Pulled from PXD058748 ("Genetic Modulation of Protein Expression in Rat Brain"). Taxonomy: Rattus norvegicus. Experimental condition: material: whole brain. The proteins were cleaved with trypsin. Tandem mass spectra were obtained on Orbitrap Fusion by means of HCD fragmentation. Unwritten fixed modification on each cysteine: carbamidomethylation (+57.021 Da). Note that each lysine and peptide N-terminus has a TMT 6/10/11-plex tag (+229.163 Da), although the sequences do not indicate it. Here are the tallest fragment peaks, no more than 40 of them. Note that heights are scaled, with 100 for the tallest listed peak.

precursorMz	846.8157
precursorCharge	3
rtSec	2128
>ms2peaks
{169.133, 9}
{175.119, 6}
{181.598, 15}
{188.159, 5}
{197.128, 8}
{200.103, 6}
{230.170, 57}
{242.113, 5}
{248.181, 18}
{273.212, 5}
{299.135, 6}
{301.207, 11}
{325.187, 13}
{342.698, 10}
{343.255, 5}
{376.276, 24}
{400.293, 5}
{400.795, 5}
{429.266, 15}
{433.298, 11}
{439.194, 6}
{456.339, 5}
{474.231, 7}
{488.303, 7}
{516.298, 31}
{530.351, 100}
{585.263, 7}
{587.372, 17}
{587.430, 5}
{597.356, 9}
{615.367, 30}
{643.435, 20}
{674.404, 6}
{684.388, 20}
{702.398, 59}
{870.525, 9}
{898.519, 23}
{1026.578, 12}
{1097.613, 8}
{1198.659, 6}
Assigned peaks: 169.133: internal-PV-CO; 197.128: internal-PV; 200.103: internal-QA; 230.170: tag ion; 242.113: internal-PSG; 273.212: a1; 299.135: internal-PSGG; 301.207: b1; 325.187: internal-PVQ; 376.276: y1; 429.266: b2; 433.298: y2; 488.303: a3; 516.298: b3; 530.351: y3; 587.372: a4; 597.356: b4-H2O; 615.367: b4; 643.435: y4; 674.404: a5; 684.388: b5-H2O; 702.398: b5; 870.525: a7; 898.519: b7; 1026.578: b8; 1097.613: b9; 1198.659: b10
ID: AQSVSPVQATPSGGSAQLLPGK [99%]
Modified residues: only the fixed ones; Formula: C105[13C]8H190N28[15N]2O35; Monoisotopic mass: 2537.4219 Da; Explained intensity: 84%; Bonds covered: 13 of 21; Precursor neutral mass: 2537.425 Da